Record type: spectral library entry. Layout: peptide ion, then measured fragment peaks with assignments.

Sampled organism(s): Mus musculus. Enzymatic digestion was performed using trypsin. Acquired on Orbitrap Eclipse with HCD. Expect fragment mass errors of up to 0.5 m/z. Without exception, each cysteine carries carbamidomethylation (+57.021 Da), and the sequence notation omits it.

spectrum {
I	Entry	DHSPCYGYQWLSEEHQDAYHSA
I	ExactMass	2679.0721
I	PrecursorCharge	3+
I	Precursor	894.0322
177.05  459 [y2]
223.07  316
225.17  1873 [a2]
230.10  313
235.13  561
236.01  1089
253.12  10000 [b2]
254.11  1341
258.03  576
292.13  964
294.18  315
296.15  709
301.11  677
314.19  1683 [y3]
322.04  1897 [b3-H2O]
323.19  528
340.09  5158 [b3]
340.98  762
381.42  459
421.04  519
464.70  676
478.15  416
491.04  397
535.02  412
548.32  323 [y5]
555.00  390
597.20  468 [b5]
613.27  480
615.36  322
625.26  325
636.99  356
641.17  373
645.37  318
647.93  858 [b10^2]
663.09  607
681.27  337
685.22  329
693.73  546
745.65  607
769.26  471
773.29  459
774.28  417
781.09  535
786.66  560
791.15  380
796.96  333
797.86  349
799.32  836 [b7-H2O]
805.31  529
806.86  363
808.40  385
810.97  386
817.25  804 [b7]
830.08  485
835.48  384
839.90  388
843.33  681
849.10  370
849.95  1068 [y21-H2O^3]
852.53  848
854.96  443
864.30  334
866.48  726
871.25  358
873.73  408
882.09  1406
882.73  1089
885.37  365
888.48  3147 [prec-H2O^3]
889.88  383
896.66  533
910.41  544
911.51  337
928.48  1287 [y8]
929.31  500 [y8 iso1]
932.34  536
955.31  397
956.46  344
961.04  1288 [y16^2]
962.29  466
968.52  403
969.22  317
980.44  512 [b8]
981.34  444
983.56  329
997.15  332
1000.66  379
1009.98  702
1015.01  731
1039.32  311
1042.90  686
1043.54  610
1049.57  326
1057.71  682
1061.98  422
1062.71  448
1067.13  442
1067.86  419
1069.24  674
1073.51  366
}
Estimated confidence: 99%